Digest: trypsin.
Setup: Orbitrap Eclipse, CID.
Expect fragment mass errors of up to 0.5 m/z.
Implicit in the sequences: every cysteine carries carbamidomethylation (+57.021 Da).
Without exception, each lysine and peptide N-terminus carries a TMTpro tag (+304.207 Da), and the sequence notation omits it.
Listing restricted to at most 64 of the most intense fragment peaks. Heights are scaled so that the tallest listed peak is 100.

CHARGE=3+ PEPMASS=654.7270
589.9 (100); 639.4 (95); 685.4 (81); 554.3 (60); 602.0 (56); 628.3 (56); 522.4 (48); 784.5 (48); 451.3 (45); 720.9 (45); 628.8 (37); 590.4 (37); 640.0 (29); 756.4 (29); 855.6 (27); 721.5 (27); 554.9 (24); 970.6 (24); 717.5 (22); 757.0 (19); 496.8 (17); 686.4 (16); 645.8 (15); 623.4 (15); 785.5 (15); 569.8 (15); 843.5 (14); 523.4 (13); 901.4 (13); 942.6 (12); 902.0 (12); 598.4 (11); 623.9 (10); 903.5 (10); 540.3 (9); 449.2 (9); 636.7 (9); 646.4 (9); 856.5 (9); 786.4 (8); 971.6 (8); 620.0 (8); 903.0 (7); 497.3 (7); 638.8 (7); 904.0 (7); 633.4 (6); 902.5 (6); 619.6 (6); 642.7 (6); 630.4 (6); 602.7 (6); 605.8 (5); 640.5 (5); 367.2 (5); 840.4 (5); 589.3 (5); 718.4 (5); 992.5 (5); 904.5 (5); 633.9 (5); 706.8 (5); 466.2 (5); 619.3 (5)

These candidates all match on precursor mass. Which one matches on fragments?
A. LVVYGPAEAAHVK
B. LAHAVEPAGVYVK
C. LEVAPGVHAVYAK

C
Match counts for b and y ions: 3 for A, 4 for B and 16 for C.

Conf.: 0.99
Marked peaks: 451.3: y1, 496.8: y6++, 522.4: y2, 523.4: y2 isotope, 554.3: b8++, 589.9: b9++, 623.4: y9++, 630.4: b10-H2O++, 639.4: b10++, 646.4: b3, 685.4: y3, 686.4: y3 isotope, 717.5: b4, 718.4: b4 isotope, 720.9: b11++, 756.4: b12++, 784.5: y4, 785.5: y4 isotope, 855.6: y5, 856.5: y5 isotope, 970.6: b7, 971.6: b7 isotope, 992.5: y6